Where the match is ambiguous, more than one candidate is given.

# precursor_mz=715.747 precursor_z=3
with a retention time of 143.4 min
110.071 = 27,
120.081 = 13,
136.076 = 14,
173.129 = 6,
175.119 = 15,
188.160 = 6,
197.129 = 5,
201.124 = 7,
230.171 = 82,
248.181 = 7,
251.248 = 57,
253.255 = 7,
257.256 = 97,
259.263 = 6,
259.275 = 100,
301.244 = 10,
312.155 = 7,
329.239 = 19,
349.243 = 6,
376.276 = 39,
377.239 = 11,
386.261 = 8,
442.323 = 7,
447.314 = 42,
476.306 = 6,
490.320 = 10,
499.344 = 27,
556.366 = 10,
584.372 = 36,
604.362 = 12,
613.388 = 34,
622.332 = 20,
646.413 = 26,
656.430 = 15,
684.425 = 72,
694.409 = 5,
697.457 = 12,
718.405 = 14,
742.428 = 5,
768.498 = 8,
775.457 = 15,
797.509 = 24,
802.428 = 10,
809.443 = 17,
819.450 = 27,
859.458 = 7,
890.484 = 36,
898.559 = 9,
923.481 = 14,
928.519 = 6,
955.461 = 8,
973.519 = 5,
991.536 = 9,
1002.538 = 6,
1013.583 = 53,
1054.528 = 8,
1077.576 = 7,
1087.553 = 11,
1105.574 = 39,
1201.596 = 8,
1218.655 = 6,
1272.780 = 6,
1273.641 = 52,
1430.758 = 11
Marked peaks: whole tag = 230.171; b5 = 684.425; b8 = 1013.583; y1 = 376.276; b4 = 613.388; y5 = 819.450; b6 = 797.509; b1 = 329.239; a5 = 656.430; y4 = 718.405; y3 = 604.362; y5-NH3 = 802.428; b3 = 556.366; a1 = 301.244; y2 = 490.320; b7 = 898.559; b2 = 442.323; y7-NH3 = 1002.538
Candidate: [TMT6plex]-VINGALTDITVTNNNK[TMT6plex], 0.99
PTMs: a TMT 6/10/11-plex tag on the N-terminus and a TMT 6/10/11-plex tag on K16 | Formula: C87[13C]8H163N23[15N]2O30 | Calculated mass: 2144.2207 Da | Bond coverage: 13 of 15 | Protein: Hemicentin (MGAL_10B039176, A0A8B6HCL2) | Location: 2184-2199 | Observed mass: 2144.219 Da

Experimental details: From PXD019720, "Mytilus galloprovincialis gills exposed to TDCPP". Sample species: Mytilus galloprovincialis. Conditions of this sample: run type: fraction series; material: gills; mixed conditions: control, solvent control (acetone) and TDCPP 10 µg/L at 7 and 28 days; extract: high pH reversed-phase peptide fraction; fraction: fraction 6. The proteins were cleaved with trypsin. Instrument for these spectra: LTQ Orbitrap Elite.